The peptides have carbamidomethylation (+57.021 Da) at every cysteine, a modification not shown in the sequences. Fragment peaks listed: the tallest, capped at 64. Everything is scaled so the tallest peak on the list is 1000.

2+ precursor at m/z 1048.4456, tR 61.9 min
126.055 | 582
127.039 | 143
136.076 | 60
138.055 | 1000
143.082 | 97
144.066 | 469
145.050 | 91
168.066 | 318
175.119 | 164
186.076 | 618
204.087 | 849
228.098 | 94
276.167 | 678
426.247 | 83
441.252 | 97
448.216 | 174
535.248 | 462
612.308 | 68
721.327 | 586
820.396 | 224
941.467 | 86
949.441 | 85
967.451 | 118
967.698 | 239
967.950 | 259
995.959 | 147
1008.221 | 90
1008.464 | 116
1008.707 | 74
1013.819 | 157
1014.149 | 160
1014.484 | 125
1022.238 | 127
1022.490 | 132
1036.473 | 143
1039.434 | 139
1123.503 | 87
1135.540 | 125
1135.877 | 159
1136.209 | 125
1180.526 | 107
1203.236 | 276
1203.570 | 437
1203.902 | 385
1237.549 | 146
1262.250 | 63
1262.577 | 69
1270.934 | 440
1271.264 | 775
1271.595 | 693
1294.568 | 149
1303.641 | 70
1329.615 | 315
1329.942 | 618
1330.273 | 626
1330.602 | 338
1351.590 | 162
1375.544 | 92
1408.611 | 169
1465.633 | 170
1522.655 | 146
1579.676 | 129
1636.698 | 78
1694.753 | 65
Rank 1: GSSGGGGGGGGGGGGGSSEVWSGDTR
Confidence: almost certain, 99%
Modifications: none
Molecular formula: C80H122N30O37
Monoisotopic mass: 2094.8587 Da
Precursor mass error: +8.6 ppm
Share of listed intensity explained: 25%
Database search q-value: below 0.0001
From protein: SAFB-like transcription modulator (A0A8R2LV84)
Order not shown by the fragments: G1-G7, G23-D24
Ions assigned: 175.119 y1, 276.167 y2, 448.216 y4, 535.248 y5, 721.327 y6, 820.396 y7, 949.441 y8, 1036.473 y9, 1123.503 y10, 1180.526 y11, 1237.549 y12, 1294.568 y13, 1351.590 y14, 1408.611 y15, 1465.633 y16, 1522.655 y17, 1579.676 y18, 1636.698 y19, 1375.544 b20, 1039.434 prec-H2O(2+)

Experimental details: The sample was sourced from Bombyx mori. The study characterises the N-glycome and N-glycoproteome of the silkworm Bombyx mori larvae and pupae, including virus-susceptible and virus-resistant strains, and finds glucuronylated and phosphorylcholine-modified glycans. The deposited run is a HILIC-enriched tryptic glycopeptide sample used to identify which proteins carry these glycans. Experimental condition: extract: HILIC glycopeptide enrichment, trypsin in-solution digest. The digesting enzyme was trypsin. Instrument used: Q Exactive HF. Fragmentation used: HCD.